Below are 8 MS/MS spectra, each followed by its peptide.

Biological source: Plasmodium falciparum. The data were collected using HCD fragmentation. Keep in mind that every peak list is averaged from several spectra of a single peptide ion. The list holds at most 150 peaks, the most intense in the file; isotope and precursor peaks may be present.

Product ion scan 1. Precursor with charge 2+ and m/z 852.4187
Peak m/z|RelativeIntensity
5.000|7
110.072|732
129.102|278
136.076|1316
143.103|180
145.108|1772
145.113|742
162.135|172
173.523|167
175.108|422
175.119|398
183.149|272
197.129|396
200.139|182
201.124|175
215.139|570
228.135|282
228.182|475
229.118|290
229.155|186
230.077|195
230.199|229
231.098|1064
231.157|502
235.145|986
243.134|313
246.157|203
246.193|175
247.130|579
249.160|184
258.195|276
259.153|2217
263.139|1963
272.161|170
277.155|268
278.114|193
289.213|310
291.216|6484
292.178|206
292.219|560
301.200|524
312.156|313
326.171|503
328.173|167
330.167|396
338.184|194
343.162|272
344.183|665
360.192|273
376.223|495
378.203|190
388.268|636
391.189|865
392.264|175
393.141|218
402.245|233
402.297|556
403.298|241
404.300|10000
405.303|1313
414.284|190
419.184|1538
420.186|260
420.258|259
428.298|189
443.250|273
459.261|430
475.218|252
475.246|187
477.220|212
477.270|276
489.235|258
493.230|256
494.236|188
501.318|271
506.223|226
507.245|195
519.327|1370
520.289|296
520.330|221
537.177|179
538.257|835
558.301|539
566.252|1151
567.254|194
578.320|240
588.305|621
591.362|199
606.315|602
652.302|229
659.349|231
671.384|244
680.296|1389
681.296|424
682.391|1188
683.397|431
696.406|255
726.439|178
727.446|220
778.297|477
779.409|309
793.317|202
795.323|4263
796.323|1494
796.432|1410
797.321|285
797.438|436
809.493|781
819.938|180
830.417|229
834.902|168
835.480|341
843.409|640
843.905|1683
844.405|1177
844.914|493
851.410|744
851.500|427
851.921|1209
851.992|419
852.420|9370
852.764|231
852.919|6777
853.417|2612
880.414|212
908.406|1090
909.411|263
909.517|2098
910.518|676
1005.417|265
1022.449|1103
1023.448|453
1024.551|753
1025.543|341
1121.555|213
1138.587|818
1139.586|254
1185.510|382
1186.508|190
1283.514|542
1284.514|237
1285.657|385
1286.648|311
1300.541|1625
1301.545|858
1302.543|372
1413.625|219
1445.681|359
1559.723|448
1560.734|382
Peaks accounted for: 291.22 [y1 +K(itraq4)], 404.30 [y2 +I], 519.33 [y3 +D], 682.39 [y4 +Y], 796.43 [y5 +N], 909.52 [y6 +L], 1024.55 [y7 +D], 1138.59 [y8 +N], 1285.66 [y9 +F], 1445.68 [y10 +C(cam)], 259.15 [b1 +(itraq4)-N], 419.18 [b2 +C(cam)], 566.25 [b3 +F], 680.30 [b4 +N], 795.32 [b5 +D], 908.41 [b6 +L], 1022.45 [b7 +N], 1185.51 [b8 +Y], 1300.54 [b9 +D], 1413.63 [b10 +I], 501.32 [y3-H2O], 779.41 [y5-NH3], 1121.56 [y8-NH3], 778.30 [b5-NH3], 1005.42 [b7-NH3], 1283.51 [b9-NH3], 231.16 [a1], 391.19 [a2], 538.26 [a3], 652.30 [a4], 880.41 [a6], 843.41 [parent-H2O^2], 843.91 [parent-NH3^2], 852.42 [parent^2], 200.14 [internal-LN-CO], 201.12 [internal-DL-CO], 228.14 [internal-LN], 229.12 [internal-DL], 230.08 [internal-ND], 278.11 [internal-NY], 343.16 [internal-NDL], 393.14 [internal-NYD], 506.22 [internal-DLNY], 537.18 [internal-C(cam)FND], 136.08 [imm. Y], 145.11 [tag ion], 292.22 [y1+i], 405.30 [y2+i], 420.19 [b2+i], 520.33 [y3+i], 567.25 [b3+i], 681.30 [b4+i], 683.40 [y4+i], 796.32 [b5+i], 797.32 [b5+2i], 797.44 [y5+i], 844.41 [parent-NH3^2+i], 844.91 [parent-NH3^2+2i], 852.92 [parent^2+i], 853.42 [parent^2+2i], 909.41 [b6+i], 910.52 [y6+i], 1023.45 [b7+i], 1025.54 [y7+i], 1139.59 [y8+i], 1186.51 [b8+i], 1284.51 [b9-NH3+i], 1286.65 [y9+i], 1301.55 [b9+i], 1302.54 [b9+2i]
Putative peptide: (itraq4)-NC(cam)FNDLNYDIK(itraq4)
Reliability: 99%
PTMs: an iTRAQ 4-plex tag on the N-terminus, carbamidomethylation on C2 and an iTRAQ 4-plex tag on K11
Elemental formula: C69[13C]6H114N18[15N]2O23S
Cleavages seen: 10 of 10

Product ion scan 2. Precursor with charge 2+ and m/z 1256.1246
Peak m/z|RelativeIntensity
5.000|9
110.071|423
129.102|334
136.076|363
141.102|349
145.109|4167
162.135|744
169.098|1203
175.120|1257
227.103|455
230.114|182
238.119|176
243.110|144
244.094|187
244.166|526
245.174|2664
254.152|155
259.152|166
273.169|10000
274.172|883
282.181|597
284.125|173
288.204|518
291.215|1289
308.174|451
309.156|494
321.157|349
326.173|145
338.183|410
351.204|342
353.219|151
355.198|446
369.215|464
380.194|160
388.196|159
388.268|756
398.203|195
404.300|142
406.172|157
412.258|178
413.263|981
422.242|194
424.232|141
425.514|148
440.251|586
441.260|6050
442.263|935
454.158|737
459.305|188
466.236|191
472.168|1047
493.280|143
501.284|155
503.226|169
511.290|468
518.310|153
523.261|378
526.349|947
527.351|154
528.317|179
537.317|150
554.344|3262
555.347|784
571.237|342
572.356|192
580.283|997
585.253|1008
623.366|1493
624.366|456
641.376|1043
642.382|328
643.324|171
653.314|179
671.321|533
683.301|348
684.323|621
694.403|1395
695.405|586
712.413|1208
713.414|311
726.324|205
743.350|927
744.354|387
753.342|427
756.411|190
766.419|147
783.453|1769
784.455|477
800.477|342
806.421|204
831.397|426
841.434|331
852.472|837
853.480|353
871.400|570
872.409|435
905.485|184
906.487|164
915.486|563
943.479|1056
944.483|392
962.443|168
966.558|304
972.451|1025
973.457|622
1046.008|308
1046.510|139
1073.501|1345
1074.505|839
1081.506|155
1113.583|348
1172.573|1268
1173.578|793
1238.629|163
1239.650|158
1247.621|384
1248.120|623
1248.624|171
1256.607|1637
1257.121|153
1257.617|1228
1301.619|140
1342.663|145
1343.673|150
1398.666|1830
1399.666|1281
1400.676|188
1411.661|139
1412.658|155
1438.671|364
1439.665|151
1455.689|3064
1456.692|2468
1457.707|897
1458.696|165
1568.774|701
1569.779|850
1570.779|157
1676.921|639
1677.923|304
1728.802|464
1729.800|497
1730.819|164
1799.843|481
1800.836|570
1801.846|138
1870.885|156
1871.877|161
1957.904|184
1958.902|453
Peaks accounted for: 175.12 [y1 +R], 338.18 [y2 +Y], 466.24 [y3 +Q], 523.26 [y4 +G], 580.28 [y5 +G], 743.35 [y6 +Y], 871.40 [y7 +Q], 972.45 [y8 +T], 1073.50 [y9 +T], 1172.57 [y10 +V], 1301.62 [y11 +E], 1398.67 [y12 +P], 1455.69 [y13 +G], 1568.77 [y14 +L], 1728.80 [y15 +C(cam)], 1799.84 [y16 +A], 1870.89 [y17 +A], 1957.90 [y18 +S], 273.17 [b1 +(itraq4)-Q], 441.26 [b3 +PA], 554.34 [b4 +L], 641.38 [b5 +S], 712.41 [b6 +A], 783.45 [b7 +A], 943.48 [b8 +C(cam)], 1113.58 [b10 +LG], 321.16 [y2-NH3], 726.32 [y6-NH3], 1438.67 [y13-NH3], 424.23 [b3-NH3], 537.32 [b4-NH3], 623.37 [b5-H2O], 694.40 [b6-H2O], 766.42 [b7-NH3], 245.17 [a1], 413.26 [a3], 526.35 [a4], 915.49 [a8], 1247.62 [parent-NH3^2], 141.10 [internal-PA-CO], 169.10 [internal-PA], 227.10 [internal-PE], 230.11 [internal-TQ], 243.11 [internal-GGQ], 282.18 [internal-PAL], 284.13 [internal-GPE], 326.17 [internal-PEV], 369.22 [internal-PALS], 406.17 [internal-QYGG], 440.25 [internal-PALSA], 511.29 [internal-PALSAA], 136.08 [imm. Y], 145.11 [tag ion], 274.17 [b1+i], 442.26 [b3+i], 527.35 [a4+i], 555.35 [b4+i], 624.37 [b5-H2O+i], 642.38 [b5+i], 695.41 [b6-H2O+i], 713.41 [b6+i], 744.35 [y6+i], 784.46 [b7+i], 872.41 [y7+i], 944.48 [b8+i], 973.46 [y8+i], 1074.51 [y9+i], 1173.58 [y10+i], 1248.12 [parent-NH3^2+i], 1248.62 [parent-NH3^2+2i], 1399.67 [y12+i], 1400.68 [y12+2i], 1439.67 [y13-NH3+i], 1456.69 [y13+i], 1457.71 [y13+2i], 1458.70 [y13+3i], 1569.78 [y14+i], 1570.78 [y14+2i], 1729.80 [y15+i], 1730.82 [y15+2i], 1800.84 [y16+i], 1801.85 [y16+2i], 1871.88 [y17+i]
Putative peptide: (itraq4)-QPALSAAC(cam)LGPEVTTQYGGQYR
Reliability: 99%
PTMs: an iTRAQ 4-plex tag on the N-terminus and carbamidomethylation on C8
Elemental formula: C106[13C]3H171N30[15N]O35S
Cleavages seen: 20 of 21

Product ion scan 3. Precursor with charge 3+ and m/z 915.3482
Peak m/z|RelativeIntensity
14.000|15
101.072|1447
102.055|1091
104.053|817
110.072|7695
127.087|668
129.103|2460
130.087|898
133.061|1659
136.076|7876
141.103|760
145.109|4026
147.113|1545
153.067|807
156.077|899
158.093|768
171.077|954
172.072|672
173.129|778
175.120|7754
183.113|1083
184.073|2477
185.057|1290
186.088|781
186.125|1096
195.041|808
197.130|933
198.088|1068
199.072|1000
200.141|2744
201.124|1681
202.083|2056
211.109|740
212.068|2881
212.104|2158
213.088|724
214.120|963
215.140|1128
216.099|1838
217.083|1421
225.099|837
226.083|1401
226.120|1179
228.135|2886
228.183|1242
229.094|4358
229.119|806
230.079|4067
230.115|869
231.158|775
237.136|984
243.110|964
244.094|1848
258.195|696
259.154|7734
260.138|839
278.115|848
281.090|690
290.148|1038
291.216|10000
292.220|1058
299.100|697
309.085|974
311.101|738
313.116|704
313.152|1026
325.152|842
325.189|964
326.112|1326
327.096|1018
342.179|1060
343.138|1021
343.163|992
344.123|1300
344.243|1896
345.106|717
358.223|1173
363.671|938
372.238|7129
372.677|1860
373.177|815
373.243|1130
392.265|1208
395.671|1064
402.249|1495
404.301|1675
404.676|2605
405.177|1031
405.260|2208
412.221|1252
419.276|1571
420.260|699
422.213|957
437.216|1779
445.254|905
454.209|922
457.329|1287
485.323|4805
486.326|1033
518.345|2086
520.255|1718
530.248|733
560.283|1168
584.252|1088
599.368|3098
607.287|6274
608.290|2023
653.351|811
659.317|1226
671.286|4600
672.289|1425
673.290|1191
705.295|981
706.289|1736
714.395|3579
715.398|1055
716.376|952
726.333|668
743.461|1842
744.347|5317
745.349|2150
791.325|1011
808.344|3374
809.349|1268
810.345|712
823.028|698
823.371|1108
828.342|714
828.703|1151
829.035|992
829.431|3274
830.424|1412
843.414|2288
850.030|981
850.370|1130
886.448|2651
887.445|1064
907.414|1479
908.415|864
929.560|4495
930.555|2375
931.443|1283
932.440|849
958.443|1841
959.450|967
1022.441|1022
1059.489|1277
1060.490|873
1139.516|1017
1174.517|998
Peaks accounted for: 175.12 [y1 +R], 290.15 [y2 +D], 437.22 [y3 +F], 584.25 [y4 +M(ox)], 671.29 [y5 +S], 808.34 [y6 +H], 404.68 [y6^2], 907.41 [y7 +V], 454.21 [y7^2], 1022.44 [y8 +D], 705.30 [y12^2], 259.15 [b1 +(itraq4)-N], 372.24 [b2 +I], 485.32 [b3 +L], 599.37 [b4 +N], 714.40 [b5 +D], 886.45 [b7 +DG], 158.09 [y1-NH3], 520.26 [y4-CH4SO], 607.29 [y5-CH4SO], 744.35 [y6-CH4SO], 791.33 [y6-NH3], 372.68 [y6-CH4SO^2], 395.67 [y6-H2O^2], 843.41 [y7-CH4SO], 422.21 [y7-CH4SO^2], 958.44 [y8-CH4SO], 1059.49 [y9-CH4SO], 1174.52 [y10-CH4SO], 673.29 [y12-CH4SO^2], 231.16 [a1], 344.24 [a2], 457.33 [a3], 343.16 [internal-LND], 345.11 [internal-NDD], 104.05 [imm. M], 110.07 [imm. H], 145.11 [tag ion], 373.18 [y6-CH4SO^2+i], 373.24 [b2+i], 405.18 [y6^2+i], 486.33 [b3+i], 608.29 [y5-CH4SO+i], 672.29 [y5+i], 715.40 [b5+i], 745.35 [y6-CH4SO+i], 809.35 [y6+i], 810.35 [y6+2i], 887.45 [b7+i], 908.42 [y7+i], 959.45 [y8-CH4SO+i], 1060.49 [y9-CH4SO+i]
Putative peptide: (itraq4)-NILNDDGS(ph)S(ph)DGNDTDVHSM(ox)FDR
Reliability: 85%
Next best: (itraq4)-NILNDDGSS(ph)DGNDT(ph)DVHSM(ox)FDR (prob. 10%); (itraq4)-NILNDDGS(ph)SDGNDT(ph)DVHSM(ox)FDR (prob. 5%)
The site of the modification is ambiguous.
PTMs: an iTRAQ 4-plex tag on the N-terminus, phosphorylation on S8, phosphorylation on S9 and oxidation on M19
Elemental formula: C100[13C]3H160N31[15N]O50P2S
Cleavages seen: 15 of 21

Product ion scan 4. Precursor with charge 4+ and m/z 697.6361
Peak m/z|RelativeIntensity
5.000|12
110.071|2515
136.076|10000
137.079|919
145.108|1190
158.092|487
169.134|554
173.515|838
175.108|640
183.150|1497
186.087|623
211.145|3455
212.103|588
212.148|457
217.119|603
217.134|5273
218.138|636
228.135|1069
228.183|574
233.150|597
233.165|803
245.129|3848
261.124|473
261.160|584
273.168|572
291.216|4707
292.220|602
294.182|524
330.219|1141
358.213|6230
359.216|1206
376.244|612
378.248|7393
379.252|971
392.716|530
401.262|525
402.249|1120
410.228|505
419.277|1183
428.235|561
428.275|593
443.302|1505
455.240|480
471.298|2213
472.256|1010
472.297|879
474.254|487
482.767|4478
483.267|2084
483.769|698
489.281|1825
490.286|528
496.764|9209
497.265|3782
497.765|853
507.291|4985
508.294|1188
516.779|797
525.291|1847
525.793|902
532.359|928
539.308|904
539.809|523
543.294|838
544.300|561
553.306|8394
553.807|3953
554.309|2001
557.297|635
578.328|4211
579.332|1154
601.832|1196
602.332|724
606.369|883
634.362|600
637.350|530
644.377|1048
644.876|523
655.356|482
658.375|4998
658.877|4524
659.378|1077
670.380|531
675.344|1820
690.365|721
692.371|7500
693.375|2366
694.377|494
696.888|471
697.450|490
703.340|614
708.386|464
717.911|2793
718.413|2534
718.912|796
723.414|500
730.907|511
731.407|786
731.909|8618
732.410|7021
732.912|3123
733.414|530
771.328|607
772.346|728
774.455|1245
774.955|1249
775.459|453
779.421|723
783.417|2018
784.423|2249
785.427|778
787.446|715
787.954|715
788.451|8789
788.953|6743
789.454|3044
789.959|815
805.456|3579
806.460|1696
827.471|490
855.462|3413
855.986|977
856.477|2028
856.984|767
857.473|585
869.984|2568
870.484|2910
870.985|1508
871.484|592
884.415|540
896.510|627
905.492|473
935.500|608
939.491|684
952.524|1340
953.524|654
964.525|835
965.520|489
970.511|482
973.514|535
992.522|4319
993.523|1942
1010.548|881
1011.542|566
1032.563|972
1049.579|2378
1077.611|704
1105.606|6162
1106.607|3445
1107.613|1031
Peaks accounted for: 291.22 [y1 +K(itraq4)], 378.25 [y2 +S], 507.29 [y3 +E], 578.33 [y4 +A], 692.37 [y5 +N], 805.46 [y6 +L], 952.52 [y7 +F], 1049.58 [y8 +P], 525.29 [y8^2], 273.17 [b1 +(itraq4)-Q], 410.23 [b2 +H], 557.30 [b3 +F], 670.38 [b4 +L], 784.42 [b5 +N], 392.72 [b5^2], 855.46 [b6 +A], 428.24 [b6^2], 992.52 [b7 +H], 496.76 [b7^2], 1105.61 [b8 +I], 553.31 [b8^2], 601.83 [b9^2 +P], 658.38 [b10^2 +L], 731.91 [b11^2 +F], 788.45 [b12^2 +L], 869.98 [b13^2 +Y], 489.28 [y3-H2O], 675.34 [y5-NH3], 787.45 [y6-H2O], 935.50 [y7-NH3], 516.78 [y8-NH3^2], 827.47 [a6], 964.53 [a7], 1077.61 [a8], 158.09 [internal-NA-CO], 183.15 [internal-IP-CO], 186.09 [internal-NA], 211.15 [internal-IP], 217.13 [internal-PF-CO], 228.14 [internal-LN], 233.17 [internal-FL-CO], 245.13 [internal-PF], 261.12 [internal-YP], 261.16 [internal-FL], 358.21 [internal-PLF], 471.30 [internal-IPLF], 472.26 [internal-PFLN], 543.29 [internal-PFLNA], 634.36 [internal-PLFLY], 731.41 [internal-PLFLYP], 110.07 [imm. H], 136.08 [imm. Y], 145.11 [tag ion], 137.08 [imm. Y+i], 212.15 [internal-IP+i], 218.14 [internal-PF-CO+i], 292.22 [y1+i], 359.22 [internal-PLF+i], 379.25 [y2+i], 472.30 [internal-IPLF+i], 490.29 [y3-H2O+i], 497.27 [b7^2+i], 497.77 [b7^2+2i], 508.29 [y3+i], 525.79 [y8^2+i], 544.30 [internal-PFLNA+i], 553.81 [b8^2+i], 554.31 [b8^2+2i], 579.33 [y4+i], 602.33 [b9^2+i], 658.88 [b10^2+i], 659.38 [b10^2+2i], 693.38 [y5+i], 694.38 [y5+2i], 732.41 [b11^2+i], 732.91 [b11^2+2i], 733.41 [b11^2+3i], 785.43 [b5+i], 788.95 [b12^2+i], 789.45 [b12^2+2i], 789.96 [b12^2+3i], 806.46 [y6+i], 856.48 [b6+i], 857.47 [b6+2i], 870.48 [b13^2+i], 870.99 [b13^2+2i], 871.48 [b13^2+3i], 953.52 [y7+i], 965.52 [a7+i], 993.52 [b7+i], 1106.61 [b8+i], 1107.61 [b8+2i]
Putative peptide: (itraq4)-QHFLNAHIPLFLYPFLNAESK(itraq4)
Reliability: 99%
PTMs: an iTRAQ 4-plex tag on the N-terminus and an iTRAQ 4-plex tag on K21
Elemental formula: C129[13C]6H199N31[15N]2O31
Cleavages seen: 20 of 20

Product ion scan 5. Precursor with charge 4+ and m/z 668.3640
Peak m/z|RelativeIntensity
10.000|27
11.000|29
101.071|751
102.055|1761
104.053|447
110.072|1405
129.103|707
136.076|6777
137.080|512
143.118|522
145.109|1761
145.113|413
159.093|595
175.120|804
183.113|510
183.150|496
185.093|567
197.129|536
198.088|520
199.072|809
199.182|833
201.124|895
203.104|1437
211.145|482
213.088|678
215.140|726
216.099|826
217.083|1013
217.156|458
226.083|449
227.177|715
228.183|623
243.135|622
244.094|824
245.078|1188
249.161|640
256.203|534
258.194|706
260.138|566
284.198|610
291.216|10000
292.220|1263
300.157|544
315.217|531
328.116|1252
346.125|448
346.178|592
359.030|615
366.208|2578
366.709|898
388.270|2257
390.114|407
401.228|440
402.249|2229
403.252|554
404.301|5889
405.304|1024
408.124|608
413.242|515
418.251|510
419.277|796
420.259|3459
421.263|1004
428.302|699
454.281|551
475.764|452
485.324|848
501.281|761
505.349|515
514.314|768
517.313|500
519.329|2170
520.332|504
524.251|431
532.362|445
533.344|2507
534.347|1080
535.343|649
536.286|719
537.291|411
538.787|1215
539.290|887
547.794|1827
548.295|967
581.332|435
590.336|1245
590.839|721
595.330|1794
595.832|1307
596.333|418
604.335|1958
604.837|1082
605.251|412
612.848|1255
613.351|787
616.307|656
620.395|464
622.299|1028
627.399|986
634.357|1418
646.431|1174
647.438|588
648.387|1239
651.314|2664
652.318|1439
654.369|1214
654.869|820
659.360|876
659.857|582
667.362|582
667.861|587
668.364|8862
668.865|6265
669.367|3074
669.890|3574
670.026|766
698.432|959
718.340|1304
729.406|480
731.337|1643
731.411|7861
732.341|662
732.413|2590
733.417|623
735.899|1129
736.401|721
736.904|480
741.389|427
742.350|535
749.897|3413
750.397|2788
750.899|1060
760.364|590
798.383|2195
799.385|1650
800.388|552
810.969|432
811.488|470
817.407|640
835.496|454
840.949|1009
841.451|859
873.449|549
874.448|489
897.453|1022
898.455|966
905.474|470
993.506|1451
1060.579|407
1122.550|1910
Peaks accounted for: 291.22 [y1 +K(itraq4)], 404.30 [y2 +L], 519.33 [y3 +D], 634.36 [y4 +D], 731.41 [y5 +P], 366.21 [y5^2], 1060.58 [y8 +SEI], 401.23 [b2 +(itraq4)-QQ], 514.31 [b3 +L], 627.40 [b4 +I], 698.43 [b5 +A], 835.50 [b6 +H], 418.25 [b6^2], 538.79 [b9-NH3^2], 595.33 [b10-NH3^2], 659.36 [b11-NH3^2], 840.95 [b14-NH3^2], 905.47 [b15-NH3^2], 668.36 [parent^4], 328.12 [internal-PDD], 101.07 [imm. Q], 102.06 [imm. E], 110.07 [imm. H], 136.08 [imm. Y], 145.11 [tag ion], 137.08 [imm. Y+i], 292.22 [y1+i], 366.71 [y5^2+i], 405.30 [y2+i], 520.33 [y3+i], 539.29 [b9-NH3^2+i], 595.83 [b10-NH3^2+i], 596.33 [b10-NH3^2+2i], 659.86 [b11-NH3^2+i], 732.41 [y5+i], 733.42 [y5+2i], 841.45 [b14-NH3^2+i]
Putative peptide: (itraq4)-QQLIAHNGSIQYISEIPDDLK(itraq4)
Reliability: 90%
PTMs: an iTRAQ 4-plex tag on the N-terminus and an iTRAQ 4-plex tag on K21
Elemental formula: C113[13C]6H192N30[15N]2O37
Cleavages seen: 11 of 20

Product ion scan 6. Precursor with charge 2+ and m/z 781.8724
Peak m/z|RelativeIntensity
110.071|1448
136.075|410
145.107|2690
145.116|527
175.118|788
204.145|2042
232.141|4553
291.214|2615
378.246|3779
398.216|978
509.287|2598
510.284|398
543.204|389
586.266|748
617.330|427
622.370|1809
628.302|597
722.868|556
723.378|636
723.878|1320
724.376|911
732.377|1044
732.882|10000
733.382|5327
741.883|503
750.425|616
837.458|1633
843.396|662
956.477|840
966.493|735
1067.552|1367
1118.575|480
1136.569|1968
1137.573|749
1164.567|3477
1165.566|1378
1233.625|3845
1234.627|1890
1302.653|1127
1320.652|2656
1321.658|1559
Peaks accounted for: 291.21 [y1 +K(itraq4)], 378.25 [y2 +S], 509.29 [y3 +M], 622.37 [y4 +L], 750.43 [y5 +Q], 837.46 [y6 +S], 1067.55 [y8 +TE], 232.14 [b1 +(itraq4)-S], 1136.57 [y9-H3PO4], 1233.63 [y10-H3PO4], 398.22 [b3-H3PO4], 628.30 [b5-H3PO4], 843.40 [b7-H3PO4], 956.48 [b8-H3PO4], 204.15 [a1], 732.88 [parent-H3PO4^2], 145.11 [tag ion], 510.28 [y3+i], 733.38 [parent-H3PO4^2+i], 1137.57 [y9-H3PO4+i], 1234.63 [y10-H3PO4+i]
Putative peptide: (itraq4)-SPS(ph)TESQLMSK(itraq4)
Reliability: 95%
PTMs: an iTRAQ 4-plex tag on the N-terminus, phosphorylation on S3 and an iTRAQ 4-plex tag on K11
Elemental formula: C56[13C]6H108N15[15N]2O25PS
Cleavages seen: 8 of 10

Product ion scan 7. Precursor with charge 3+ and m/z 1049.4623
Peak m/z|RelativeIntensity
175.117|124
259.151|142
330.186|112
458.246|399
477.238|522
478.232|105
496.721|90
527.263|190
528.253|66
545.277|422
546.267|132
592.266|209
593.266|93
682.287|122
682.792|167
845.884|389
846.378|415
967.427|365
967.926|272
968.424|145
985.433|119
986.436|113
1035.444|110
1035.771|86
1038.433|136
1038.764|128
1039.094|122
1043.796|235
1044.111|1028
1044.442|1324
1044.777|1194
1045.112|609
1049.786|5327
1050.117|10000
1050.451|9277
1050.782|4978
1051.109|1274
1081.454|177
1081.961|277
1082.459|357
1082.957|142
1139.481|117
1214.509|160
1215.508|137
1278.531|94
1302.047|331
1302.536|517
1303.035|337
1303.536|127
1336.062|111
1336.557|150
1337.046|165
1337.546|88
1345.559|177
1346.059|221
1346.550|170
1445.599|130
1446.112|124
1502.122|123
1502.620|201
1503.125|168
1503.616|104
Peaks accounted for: 175.12 [y1 +R], 477.24 [y4 +STN], 592.27 [y5 +D], 496.72 [y8^2 +RED], 682.29 [y12^2], 845.88 [y15^2 +EVV], 1081.45 [y19^2], 259.15 [b1 +(itraq4)-N], 330.19 [b2 +A], 458.25 [b3 +Q], 545.28 [b4 +S], 985.43 [b8], 1214.51 [b10 +ND], 1345.56 [y12-H2O], 1336.06 [y24-H2O^2], 527.26 [b4-H2O], 528.25 [b4-NH3], 967.43 [b8-H2O], 593.27 [y5+i], 682.79 [y12^2+i], 846.38 [y15^2+i], 968.42 [b8-H2O+i], 986.44 [b8+i], 1081.96 [y19^2+i], 1082.46 [y19^2+2i], 1082.96 [y19^2+3i], 1215.51 [b10+i], 1336.56 [y24-H2O^2+i], 1337.05 [y24-H2O^2+2i], 1337.55 [y24-H2O^2+3i], 1346.55 [y12-H2O+i]
Putative peptide: (itraq4)-NAQSPNNDNDQNEVVGANEREDDSTNR
Reliability: 90%
PTMs: an iTRAQ 4-plex tag on the N-terminus
Elemental formula: C118[13C]3H192N43[15N]O55
Cleavages seen: 12 of 26

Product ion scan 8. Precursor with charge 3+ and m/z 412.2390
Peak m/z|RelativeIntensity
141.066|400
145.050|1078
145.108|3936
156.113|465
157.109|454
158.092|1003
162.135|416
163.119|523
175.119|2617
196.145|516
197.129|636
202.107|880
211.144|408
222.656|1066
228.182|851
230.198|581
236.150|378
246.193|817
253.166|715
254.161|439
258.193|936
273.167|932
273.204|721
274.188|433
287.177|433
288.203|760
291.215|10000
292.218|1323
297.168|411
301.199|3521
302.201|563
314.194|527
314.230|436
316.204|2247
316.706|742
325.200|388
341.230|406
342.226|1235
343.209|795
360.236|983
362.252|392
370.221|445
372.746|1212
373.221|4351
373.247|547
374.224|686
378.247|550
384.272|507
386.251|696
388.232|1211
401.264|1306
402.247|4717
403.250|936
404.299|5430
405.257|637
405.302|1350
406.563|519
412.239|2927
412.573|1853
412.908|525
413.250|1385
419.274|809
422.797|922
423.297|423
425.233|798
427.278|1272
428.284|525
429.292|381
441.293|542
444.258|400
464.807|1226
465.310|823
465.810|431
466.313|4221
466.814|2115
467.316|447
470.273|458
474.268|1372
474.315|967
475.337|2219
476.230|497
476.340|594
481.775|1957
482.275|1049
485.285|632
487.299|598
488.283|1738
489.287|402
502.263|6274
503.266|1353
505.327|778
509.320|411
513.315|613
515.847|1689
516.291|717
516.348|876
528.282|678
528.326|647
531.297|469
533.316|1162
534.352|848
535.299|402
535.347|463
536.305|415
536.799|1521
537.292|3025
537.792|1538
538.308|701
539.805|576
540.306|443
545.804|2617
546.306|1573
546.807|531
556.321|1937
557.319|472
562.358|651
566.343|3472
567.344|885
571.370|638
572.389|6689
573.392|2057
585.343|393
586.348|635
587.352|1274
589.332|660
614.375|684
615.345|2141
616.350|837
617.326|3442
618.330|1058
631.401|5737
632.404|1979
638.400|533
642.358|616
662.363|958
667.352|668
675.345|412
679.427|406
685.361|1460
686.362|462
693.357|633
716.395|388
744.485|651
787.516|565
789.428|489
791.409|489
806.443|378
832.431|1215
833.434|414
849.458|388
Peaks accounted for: 175.12 [y1 +R], 222.66 [y3^2 +LR], 287.18 [y4^2 +E], 849.46 [y6 +FE], 425.23 [y6^2], 481.78 [y7^2 +L], 273.17 [b1 +(itraq4)-Q], 386.25 [b2 +L], 533.32 [b3 +F], 662.36 [b4 +E], 791.41 [b5 +E], 157.11 [y1-H2O], 158.09 [y1-NH3], 314.19 [y2-NH3], 427.28 [y3-NH3], 556.32 [y4-NH3], 685.36 [y5-NH3], 832.43 [y6-NH3], 516.29 [b3-NH3], 505.33 [a3], 406.56 [parent-NH3^3], 412.24 [parent^3], 145.11 [tag ion], 412.57 [parent^3+i], 412.91 [parent^3+2i], 428.28 [y3-NH3+i], 482.28 [y7^2+i], 557.32 [y4-NH3+i], 686.36 [y5-NH3+i], 833.43 [y6-NH3+i]
Putative peptide: (itraq4)-QLFEELRR
Reliability: 90%
PTMs: an iTRAQ 4-plex tag on the N-terminus
Elemental formula: C52[13C]3H91N16[15N]O15
Cleavages seen: 6 of 7